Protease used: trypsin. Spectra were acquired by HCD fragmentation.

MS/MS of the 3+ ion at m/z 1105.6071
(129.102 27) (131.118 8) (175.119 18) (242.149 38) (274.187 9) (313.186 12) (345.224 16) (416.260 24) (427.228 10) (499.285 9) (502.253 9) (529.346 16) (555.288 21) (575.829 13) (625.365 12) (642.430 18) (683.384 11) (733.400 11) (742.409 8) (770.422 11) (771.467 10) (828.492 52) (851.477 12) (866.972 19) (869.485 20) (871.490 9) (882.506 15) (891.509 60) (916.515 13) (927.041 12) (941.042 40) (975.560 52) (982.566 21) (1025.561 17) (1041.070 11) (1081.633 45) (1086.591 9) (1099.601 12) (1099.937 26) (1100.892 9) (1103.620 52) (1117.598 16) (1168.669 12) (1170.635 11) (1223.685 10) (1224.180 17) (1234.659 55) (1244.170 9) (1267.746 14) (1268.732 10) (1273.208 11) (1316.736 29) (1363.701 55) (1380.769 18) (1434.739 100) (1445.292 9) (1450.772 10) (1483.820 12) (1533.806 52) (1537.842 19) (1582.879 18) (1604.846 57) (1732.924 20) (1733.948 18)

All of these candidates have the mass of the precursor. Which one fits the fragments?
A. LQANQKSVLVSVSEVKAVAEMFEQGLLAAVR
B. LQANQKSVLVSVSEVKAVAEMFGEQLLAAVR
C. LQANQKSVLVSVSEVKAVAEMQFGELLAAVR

C, LQANQKSVLVSVSEVKAVAEMQFGELLAAVR. Matched b and y fragment ions: 37 for A, 37 for B and 39 for C.

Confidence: very strong, 99%
Fragment assignments: 175.119 [y1+], 242.149 [b2+], 274.187 [y2+], 313.186 [b3+], 345.224 [y3+], 416.260 [y4+], 427.228 [b4+], 529.346 [y5+], 555.288 [b5+], 575.829 [b11-H2O++], 625.365 [b12-H2O++], 642.430 [y6+], 683.384 [b6+], 733.400 [b14-H2O++], 742.409 [b14++], 770.422 [b7+], 771.467 [y7+], 828.492 [y8+], 851.477 [b8-H2O+], 866.972 [y16++], 869.485 [b8+], 882.506 [b17-H2O++], 891.509 [b17++], 916.515 [y17++], 941.042 [b18++], 975.560 [y9+], 982.566 [b9+], 1081.633 [b10+], 1086.591 [y10-NH3+], 1099.601 [precursor-H2O+++], 1099.937 [precursor-NH3+++], 1103.620 [y10+], 1117.598 [y21++], 1168.669 [b11+], 1170.635 [b22++], 1234.659 [y11+], 1244.170 [b23++], 1267.746 [b12+], 1273.208 [y24++], 1363.701 [y12+], 1380.769 [y26++], 1434.739 [y13+], 1483.820 [b14+], 1533.806 [y14+], 1582.879 [b15+], 1604.846 [y15+], 1732.924 [y16+]